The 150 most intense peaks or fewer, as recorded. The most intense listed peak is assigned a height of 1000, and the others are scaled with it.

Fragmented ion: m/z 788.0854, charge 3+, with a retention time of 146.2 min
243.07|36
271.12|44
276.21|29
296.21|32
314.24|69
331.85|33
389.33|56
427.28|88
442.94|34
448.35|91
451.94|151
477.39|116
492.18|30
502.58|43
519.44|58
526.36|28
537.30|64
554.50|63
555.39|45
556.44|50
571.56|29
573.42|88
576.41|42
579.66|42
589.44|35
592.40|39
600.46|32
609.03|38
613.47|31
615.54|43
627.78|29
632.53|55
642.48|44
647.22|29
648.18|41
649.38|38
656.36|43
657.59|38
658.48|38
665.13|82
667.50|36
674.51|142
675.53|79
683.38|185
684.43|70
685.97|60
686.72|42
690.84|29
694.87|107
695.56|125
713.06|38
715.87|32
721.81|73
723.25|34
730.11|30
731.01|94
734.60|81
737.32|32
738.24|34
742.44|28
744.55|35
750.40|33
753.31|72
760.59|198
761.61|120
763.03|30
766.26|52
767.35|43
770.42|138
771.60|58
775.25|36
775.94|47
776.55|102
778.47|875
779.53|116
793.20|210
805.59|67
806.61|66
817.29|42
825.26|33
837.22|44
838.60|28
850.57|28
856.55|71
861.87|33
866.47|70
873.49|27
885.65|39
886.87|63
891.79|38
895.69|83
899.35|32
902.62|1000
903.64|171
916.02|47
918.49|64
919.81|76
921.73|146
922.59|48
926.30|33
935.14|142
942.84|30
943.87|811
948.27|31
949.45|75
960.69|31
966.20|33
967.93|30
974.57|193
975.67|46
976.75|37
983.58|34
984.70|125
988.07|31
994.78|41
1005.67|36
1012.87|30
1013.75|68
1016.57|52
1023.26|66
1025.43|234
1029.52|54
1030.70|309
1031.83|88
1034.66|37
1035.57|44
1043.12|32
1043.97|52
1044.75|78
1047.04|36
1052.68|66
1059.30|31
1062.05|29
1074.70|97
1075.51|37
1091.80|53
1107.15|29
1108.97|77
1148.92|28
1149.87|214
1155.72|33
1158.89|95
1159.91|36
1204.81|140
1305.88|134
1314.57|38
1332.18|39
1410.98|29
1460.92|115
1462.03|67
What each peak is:
m/z 276.21: y2
m/z 389.33: y3
m/z 573.42: y5
m/z 674.51: y6
m/z 805.59: y7
m/z 902.62: y8
m/z 451.94: y8++
m/z 1030.70: y9
m/z 744.55: y13++
m/z 793.20: y14++
m/z 943.87: y17++
m/z 1025.43: y18++
m/z 1074.70: y19++
m/z 314.24: b3
m/z 477.39: b4
m/z 778.47: b7
m/z 1204.81: b11
m/z 1460.92: b13
m/z 731.01: b13++
m/z 895.69: b16++
m/z 613.47: b6-H2O
m/z 760.59: b7-H2O
m/z 770.42: b14-H2O++
m/z 675.53: y6 M+1
m/z 761.61: b7-H2O M+1
m/z 903.64: y8 M+1
m/z 1031.83: y9 M+1
m/z 1462.03: b13 M+1
Candidate: TLVYPGFPTDLQQPMTALLTR
Confidence in the match: 0.99
Not ruled out: none close
Modified residues: none; Elemental formula: C108H172N26O31S; Calculated monoisotopic mass: 2361.2403 Da; Error: -2.5 ppm; Intensity explained: 46%; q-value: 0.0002; Protein match: UDP-N-acetylglucosamine 1-carboxyvinyltransferase 2 (murAB, P19670); Position in protein: 296-316; Species: Bacillus subtilis; Precursor neutral mass: 2361.234 Da; Residues the ladder does not order: T1-L2, P5-F7, T9-L11, A17-L18, T20-R21

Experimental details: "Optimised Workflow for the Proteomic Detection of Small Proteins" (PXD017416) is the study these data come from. Sample organism: Bacillus subtilis subsp. subtilis str. 168. The sample: strain: 168 trp+; material: cells; extract: trypsin digest; method: LTQ Orbitrap Elite, CID. The protease used was trypsin. MS/MS fragmentation: CID. MS2 resolution: low (0.5 m/z tolerance).